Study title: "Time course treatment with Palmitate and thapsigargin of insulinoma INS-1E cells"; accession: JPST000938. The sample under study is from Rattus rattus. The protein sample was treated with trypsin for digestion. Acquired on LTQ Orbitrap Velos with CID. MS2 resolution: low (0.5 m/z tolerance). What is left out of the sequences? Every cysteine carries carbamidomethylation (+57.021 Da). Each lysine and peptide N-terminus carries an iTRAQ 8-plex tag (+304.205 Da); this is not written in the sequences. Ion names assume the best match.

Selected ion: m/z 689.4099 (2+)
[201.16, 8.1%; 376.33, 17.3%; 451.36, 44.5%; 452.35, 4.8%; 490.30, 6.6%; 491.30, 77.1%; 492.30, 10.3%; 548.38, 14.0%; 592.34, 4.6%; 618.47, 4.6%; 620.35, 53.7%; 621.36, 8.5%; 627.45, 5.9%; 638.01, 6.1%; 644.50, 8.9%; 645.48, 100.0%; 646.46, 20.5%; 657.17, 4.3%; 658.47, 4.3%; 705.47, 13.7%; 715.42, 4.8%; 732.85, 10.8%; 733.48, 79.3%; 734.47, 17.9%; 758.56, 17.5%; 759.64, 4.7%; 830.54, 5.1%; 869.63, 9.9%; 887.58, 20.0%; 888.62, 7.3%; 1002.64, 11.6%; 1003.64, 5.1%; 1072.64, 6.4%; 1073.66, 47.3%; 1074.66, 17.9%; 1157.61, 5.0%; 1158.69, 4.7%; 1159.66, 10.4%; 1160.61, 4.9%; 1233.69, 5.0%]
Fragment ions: 451.36 (y1 +K), 548.38 (y2 +P), 645.48 (y3 +P), 758.56 (y4 +L), 887.58 (y5 +E), 1002.64 (y6 +D), 376.33 (b1 +A), 491.30 (b2 +D), 620.35 (b3 +E), 733.48 (b4 +L), 830.54 (b5 +P), 627.45 (y3-H2O), 869.63 (y5-H2O), 715.42 (b4-H2O), 592.34 (a3), 705.47 (a4), 452.35 (y1 isotope), 492.30 (b2 isotope), 621.36 (b3 isotope), 646.46 (y3 isotope), 734.47 (b4 isotope), 759.64 (y4 isotope), 888.62 (y5 isotope), 1003.64 (y6 isotope)
Best match: ADELPPK
Chance of being right: 99%
PTMs: only the fixed ones
Molecular formula: C48[13C]14H104N14[15N]2O18
Calculated monoisotopic mass: 1376.8125 Da
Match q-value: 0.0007
Residues whose order the peaks leave open: none